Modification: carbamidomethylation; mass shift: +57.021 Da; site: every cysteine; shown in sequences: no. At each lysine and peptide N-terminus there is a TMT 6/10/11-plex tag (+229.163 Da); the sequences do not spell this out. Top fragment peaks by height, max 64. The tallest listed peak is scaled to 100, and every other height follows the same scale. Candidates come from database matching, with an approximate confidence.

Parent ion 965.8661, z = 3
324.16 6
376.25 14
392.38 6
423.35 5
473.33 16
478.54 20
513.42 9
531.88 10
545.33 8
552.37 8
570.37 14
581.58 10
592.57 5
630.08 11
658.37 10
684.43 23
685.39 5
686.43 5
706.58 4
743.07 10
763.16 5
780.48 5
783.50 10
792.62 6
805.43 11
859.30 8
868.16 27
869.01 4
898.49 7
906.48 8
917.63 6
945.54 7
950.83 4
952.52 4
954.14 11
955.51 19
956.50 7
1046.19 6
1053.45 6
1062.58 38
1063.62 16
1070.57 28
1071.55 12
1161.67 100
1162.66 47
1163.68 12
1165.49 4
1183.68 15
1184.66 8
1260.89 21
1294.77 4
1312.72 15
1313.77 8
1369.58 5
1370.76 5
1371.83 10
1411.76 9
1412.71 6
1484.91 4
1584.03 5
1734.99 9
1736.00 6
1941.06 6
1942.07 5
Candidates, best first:
#1 GEELFTGVVPILVELDGDVNGHK - high, 99%
Modified residues: only the fixed ones
Calculated monoisotopic mass: 2894.5795 Da
Mass error: -1.1 ppm
Matched intensity: 88%
Bond coverage: 19 of 22
Protein: Green fluorescent protein (GFP, P42212)
Taxon: Aequorea victoria
Measured neutral mass: 2894.576 Da
Peak annotations: y1 (376.25); y5^2 (392.38); y7^2 (478.54); y2 (513.42); b8^2 (531.88); b3 (545.33); y3-H2O (552.37); y3 (570.37); b9^2 (581.58); y9^2 (592.57); b10^2 (630.08); b4 (658.37); y4 (684.43); y4 iso1 (685.39); y11^2 (706.58); b12^2 (743.07); y12^2 (763.16); y5 (783.50); b13^2 (792.62); b5 (805.43); y14^2 (868.16); y6 (898.49); b6 (906.48); y15^2 (917.63); b7-H2O (945.54); y7 (955.51); y7 iso1 (956.50); y18^2 (1046.19); y8-NH3 (1053.45); b8 (1062.58); b8 iso1 (1063.62); y8 (1070.57); y8 iso1 (1071.55); b9 (1161.67); b9 iso1 (1162.66); y9 (1183.68); y9 iso1 (1184.66); b22^2 (1260.89); y10-H2O (1294.77); y10 (1312.72); y10 iso1 (1313.77); b11 (1371.83); y11 (1411.76); y11 iso1 (1412.71); b12 (1484.91); b13 (1584.03); y14 (1734.99); y14 iso1 (1736.00); b16 (1941.06); b16 iso1 (1942.07)

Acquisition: Origin (species): Homo sapiens. Digest: trypsin. Data were collected with CID fragmentation on Orbitrap Fusion. Fragments were measured at unit resolution, so match them within 0.5 m/z.